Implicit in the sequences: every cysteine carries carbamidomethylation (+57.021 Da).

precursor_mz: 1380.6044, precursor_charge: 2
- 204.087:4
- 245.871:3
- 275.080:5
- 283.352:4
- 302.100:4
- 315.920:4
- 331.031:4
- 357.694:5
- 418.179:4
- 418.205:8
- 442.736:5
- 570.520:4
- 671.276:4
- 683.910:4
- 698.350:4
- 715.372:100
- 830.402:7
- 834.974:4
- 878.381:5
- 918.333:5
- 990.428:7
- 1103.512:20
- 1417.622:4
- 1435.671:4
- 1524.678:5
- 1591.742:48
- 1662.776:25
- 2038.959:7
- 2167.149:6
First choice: YTNCGQTCIAPDYILCDPSIQDR
Chance of being right: 90%
Modified residues: only the fixed ones; Precursor error: -1.7 ppm; Share of listed intensity explained: 71%; Bond coverage: 7 of 22; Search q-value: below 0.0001; Source protein: Aldehyde dehydrogenase family 3 member A2 (aldh3a2b, A0A8C4D9H3); Taxon: Dicentrarchus labrax
Identified fragments: 275.080 = int(NC), 418.205 = y3, 698.350 = y6-NH3, 715.372 = y6, 830.402 = y7, 990.428 = y8, 1103.512 = y9, 1591.742 = y13, 1662.776 = y14

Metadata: The biological material was derived from Dicentrarchus labrax. The sample: material: liver; time: 85 days of feeding. Enzyme used for proteolysis: trypsin. The measurements were made on Q Exactive.